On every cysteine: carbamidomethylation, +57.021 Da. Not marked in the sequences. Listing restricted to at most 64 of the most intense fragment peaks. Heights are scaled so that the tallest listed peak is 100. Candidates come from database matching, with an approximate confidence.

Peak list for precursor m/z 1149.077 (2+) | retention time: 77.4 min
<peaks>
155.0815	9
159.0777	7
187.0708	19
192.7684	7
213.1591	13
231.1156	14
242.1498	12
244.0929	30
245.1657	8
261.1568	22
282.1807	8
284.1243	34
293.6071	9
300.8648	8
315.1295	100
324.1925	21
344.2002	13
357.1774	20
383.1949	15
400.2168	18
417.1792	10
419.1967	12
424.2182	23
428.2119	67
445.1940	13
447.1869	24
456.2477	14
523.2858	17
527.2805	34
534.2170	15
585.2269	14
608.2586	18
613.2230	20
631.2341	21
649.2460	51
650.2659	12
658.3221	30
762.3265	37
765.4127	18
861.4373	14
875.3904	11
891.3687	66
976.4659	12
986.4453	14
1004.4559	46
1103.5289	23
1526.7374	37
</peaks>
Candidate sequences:
  ADQIVMLPGEYSDIEIVYNK (almost certain, 99%)
Calculated mass: 2296.1297 Da
Backbone bonds with an ion: 10 of 19
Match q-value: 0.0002
Source protein: ATP synthase subunit gamma (MMYC01_200549, A0A175WGP4)
Protein positions: 170-189
Measured neutral mass: 2296.139 Da
Order not shown by the fragments: A1-D2, P8-I14, E15-I16, N19-K20
Annotated peaks: y2 261.1568, y3 424.2182, y4 523.2858, y6 765.4127, y13 1526.7374, b2 187.0708, b3 315.1295, b4 428.2119, b5 527.2805, b6 658.3221, a2 159.0777, a4 400.2168, internal PGE 284.1243, internal IVM 344.2002, internal DQI 357.1774, internal SDIE 445.1940, internal PGEY 447.1869, internal DQIV 456.2477, internal PGEYS 534.2170, internal PGEYSD 649.2460

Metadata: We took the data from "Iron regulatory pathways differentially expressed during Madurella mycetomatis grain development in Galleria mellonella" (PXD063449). The sample under study is from Madurella mycetomatis. Conditions of this sample: strain: MM55; material: mycelia; treatment: iron limitation; time: 7 days; medium: iron-deplete yeast nitrogen base with glucose and glutamine, pH 6.5; extract: SDS lysate, FASP tryptic digest. Protease used: trypsin. Fragmentation by HCD; spectra measured on Q Exactive.